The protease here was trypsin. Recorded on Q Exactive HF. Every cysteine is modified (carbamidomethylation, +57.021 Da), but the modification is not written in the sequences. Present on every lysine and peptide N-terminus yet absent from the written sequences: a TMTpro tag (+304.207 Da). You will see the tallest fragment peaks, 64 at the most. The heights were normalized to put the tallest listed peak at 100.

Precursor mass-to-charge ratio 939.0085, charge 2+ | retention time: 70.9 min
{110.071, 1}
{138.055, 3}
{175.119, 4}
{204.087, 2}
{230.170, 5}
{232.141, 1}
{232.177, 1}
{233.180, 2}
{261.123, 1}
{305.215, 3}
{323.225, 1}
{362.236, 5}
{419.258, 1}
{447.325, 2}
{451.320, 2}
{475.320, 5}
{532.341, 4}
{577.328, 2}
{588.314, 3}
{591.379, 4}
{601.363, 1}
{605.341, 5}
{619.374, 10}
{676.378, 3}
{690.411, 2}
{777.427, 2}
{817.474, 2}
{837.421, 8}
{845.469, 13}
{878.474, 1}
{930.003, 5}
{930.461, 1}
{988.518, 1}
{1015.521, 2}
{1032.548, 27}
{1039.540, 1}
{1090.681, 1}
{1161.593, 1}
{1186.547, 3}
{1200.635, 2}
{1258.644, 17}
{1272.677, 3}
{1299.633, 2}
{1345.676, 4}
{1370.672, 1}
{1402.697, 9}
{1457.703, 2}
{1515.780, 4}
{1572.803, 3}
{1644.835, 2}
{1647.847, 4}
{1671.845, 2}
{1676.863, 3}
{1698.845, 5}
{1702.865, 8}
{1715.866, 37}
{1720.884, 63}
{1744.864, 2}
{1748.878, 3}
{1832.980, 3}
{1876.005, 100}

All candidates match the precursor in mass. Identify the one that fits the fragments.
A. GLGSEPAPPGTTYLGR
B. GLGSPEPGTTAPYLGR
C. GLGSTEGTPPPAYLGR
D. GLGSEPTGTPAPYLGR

(B)
Matched b and y fragment ions: 13 for A, 18 for B, 12 for C and 16 for D.

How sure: very high, 99%
Labelled peaks: 175.119 is y1 | 232.141 is y2 | 605.341 is y5 | 676.378 is y6 | 777.427 is y7 | 878.474 is y8 | 1032.548 is y10 | 1161.593 is y11 | 1258.644 is y12 | 1345.676 is y13 | 1402.697 is y14 | 1515.780 is y15 | 362.236 is b1 | 475.320 is b2 | 532.341 is b3 | 619.374 is b4 | 845.469 is b6 | 1272.677 is b11 | 588.314 is y5-NH3 | 1015.521 is y10-NH3 | 601.363 is b4-H2O | 447.325 is a2 | 591.379 is a4 | 817.474 is a6 | 930.003 is parent-H2O 2+ | 305.215 is intact tag